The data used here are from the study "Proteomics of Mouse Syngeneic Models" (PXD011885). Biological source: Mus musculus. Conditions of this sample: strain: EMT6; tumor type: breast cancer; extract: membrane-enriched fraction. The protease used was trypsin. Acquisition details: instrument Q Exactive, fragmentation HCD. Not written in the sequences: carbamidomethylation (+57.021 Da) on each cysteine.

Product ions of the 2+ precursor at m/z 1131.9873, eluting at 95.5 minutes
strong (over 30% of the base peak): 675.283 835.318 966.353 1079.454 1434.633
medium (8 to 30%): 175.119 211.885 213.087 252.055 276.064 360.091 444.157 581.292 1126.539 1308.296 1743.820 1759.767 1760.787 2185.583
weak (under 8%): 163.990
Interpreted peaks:
ion	m/z
y_12	1434.633
y_6	835.318
y_5	675.283
y_7	966.353
y_8	1079.454
y_15	1759.767
y_1	175.119
int(CD)	276.064
int(DP)	213.087
Candidate sequences:
1. EVCDPDIGGQILMCPQCDR	90%
Mods: only the fixed ones
Molecular formula: C90H147N27O33S4
Calculated mass: 2261.9537 Da
Error: +2.8 ppm
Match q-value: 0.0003
Protein match: Anoctamin-6 (Ano6, Q6P9J9)
Location: 336-354
Protein's organism: Mus musculus
Neutral mass: 2261.960 Da
Stretches of unproven order: E1-D4, P5-I7, G8-I11, P15-D18